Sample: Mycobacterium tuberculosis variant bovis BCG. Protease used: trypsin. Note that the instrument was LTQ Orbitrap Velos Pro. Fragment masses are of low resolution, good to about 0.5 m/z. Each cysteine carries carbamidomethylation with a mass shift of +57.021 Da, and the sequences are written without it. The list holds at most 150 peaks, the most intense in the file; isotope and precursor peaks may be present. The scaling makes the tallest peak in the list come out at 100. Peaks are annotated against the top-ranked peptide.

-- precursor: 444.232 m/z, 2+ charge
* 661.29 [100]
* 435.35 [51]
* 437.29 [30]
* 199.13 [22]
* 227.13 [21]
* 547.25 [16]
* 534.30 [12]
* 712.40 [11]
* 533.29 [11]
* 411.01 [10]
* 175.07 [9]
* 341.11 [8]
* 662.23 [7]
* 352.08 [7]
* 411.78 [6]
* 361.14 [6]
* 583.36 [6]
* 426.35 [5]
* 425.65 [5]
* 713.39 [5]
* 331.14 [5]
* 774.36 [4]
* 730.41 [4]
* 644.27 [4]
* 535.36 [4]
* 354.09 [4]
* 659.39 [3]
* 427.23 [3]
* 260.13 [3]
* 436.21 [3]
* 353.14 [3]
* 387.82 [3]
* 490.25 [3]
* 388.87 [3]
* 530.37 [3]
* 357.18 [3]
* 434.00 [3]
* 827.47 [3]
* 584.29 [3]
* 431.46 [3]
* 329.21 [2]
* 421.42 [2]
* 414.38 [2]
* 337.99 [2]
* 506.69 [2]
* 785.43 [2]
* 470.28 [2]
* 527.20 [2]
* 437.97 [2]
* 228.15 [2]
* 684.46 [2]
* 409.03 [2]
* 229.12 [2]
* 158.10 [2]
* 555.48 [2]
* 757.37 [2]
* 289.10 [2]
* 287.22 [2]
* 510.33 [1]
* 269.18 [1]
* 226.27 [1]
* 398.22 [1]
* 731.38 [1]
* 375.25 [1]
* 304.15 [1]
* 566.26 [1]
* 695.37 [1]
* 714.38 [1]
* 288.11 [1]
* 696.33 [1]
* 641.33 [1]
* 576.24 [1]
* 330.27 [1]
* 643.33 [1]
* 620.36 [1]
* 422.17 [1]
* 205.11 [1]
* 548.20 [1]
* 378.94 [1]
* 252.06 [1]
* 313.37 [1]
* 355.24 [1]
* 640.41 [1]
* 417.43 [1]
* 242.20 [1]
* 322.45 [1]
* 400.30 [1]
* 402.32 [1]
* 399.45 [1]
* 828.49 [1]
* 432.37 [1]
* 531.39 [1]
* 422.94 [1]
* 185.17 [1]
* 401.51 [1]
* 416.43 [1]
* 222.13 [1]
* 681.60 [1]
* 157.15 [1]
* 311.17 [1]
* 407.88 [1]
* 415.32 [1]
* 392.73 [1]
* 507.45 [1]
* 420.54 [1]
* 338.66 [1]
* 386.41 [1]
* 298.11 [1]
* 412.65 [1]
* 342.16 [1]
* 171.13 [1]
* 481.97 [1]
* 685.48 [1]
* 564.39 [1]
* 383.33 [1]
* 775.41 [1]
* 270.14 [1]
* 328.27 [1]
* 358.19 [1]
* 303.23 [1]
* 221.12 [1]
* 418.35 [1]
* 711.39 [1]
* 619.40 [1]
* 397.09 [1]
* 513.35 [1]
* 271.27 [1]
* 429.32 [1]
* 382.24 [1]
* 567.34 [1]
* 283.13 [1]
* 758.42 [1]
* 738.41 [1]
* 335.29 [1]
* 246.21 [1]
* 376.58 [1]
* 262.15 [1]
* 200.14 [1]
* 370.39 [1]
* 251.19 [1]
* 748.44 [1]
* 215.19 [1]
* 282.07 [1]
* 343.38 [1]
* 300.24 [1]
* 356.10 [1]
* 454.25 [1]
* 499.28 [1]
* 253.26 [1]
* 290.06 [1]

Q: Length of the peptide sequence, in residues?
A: It contains 8 residues.

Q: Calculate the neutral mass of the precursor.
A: Neutral mass = 2 × (m/z − 1.00728) = 886.449 Da.

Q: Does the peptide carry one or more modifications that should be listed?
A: None to report.

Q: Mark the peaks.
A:
661.29 → y6
435.35 → precursor-H2O 2+
199.13 → a2
227.13 → b2
547.25 → y5
175.07 → y1
341.11 → b3
662.23 → y6 iso1
361.14 → y3
331.14 → y6 2+
774.36 → y7
644.27 → y6-NH3
490.25 → y4
584.29 → b6
548.20 → y5 iso1
775.41 → y7 iso1

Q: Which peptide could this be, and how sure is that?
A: LLNGEGER 0.99

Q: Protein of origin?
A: Succinate dehydrogenase flavoprotein subunit (DSJ38_16040, A0ABD7H6N1), residues 265 to 272; it is shared, with other genes numbering 3.

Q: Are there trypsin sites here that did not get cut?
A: No.

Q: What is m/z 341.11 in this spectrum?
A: m/z: 341.11 | Ion: b3 | Description: the first 3 residues (LLN), charge 1+

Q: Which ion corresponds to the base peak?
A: The peak at m/z 661.29 belongs to y6, i.e. the last 6 residues (NGEGER), charge 1+.